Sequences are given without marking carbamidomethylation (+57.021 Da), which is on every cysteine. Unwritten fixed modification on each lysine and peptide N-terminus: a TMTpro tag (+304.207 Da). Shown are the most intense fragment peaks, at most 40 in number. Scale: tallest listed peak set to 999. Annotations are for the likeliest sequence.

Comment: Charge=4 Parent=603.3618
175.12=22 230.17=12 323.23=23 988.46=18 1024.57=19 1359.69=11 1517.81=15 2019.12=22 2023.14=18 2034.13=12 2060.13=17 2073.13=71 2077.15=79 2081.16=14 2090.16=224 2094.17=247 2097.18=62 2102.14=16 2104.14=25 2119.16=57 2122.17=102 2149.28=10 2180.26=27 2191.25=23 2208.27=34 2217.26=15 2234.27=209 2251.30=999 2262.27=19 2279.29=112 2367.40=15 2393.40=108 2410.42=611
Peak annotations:
m/z 175.12: y1
m/z 988.46: y10
m/z 1517.81: y12
m/z 2149.28: b12
m/z 2410.42: prec
Leading candidate: KRPKPGGWNTGGSR
Reliability: fairly high
Share of listed intensity explained: 21%; Bonds covered: 4 of 13; Protein: Major prion protein (Prnp, P13852); Organism: Rattus norvegicus; Neutral mass: 2409.418 Da; Order not shown by the fragments: K1-R2, P3-K4, P5-G12

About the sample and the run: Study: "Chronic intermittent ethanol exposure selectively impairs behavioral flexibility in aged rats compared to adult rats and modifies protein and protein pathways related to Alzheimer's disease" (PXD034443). Derived from Rattus norvegicus. Sample details: material: hippocampus; time: aged (70 weeks old at start); tmt mix: ethanol gavage and water gavage rats; fraction: 2. Enzyme used for proteolysis: trypsin. Acquisition was done on Q Exactive HF.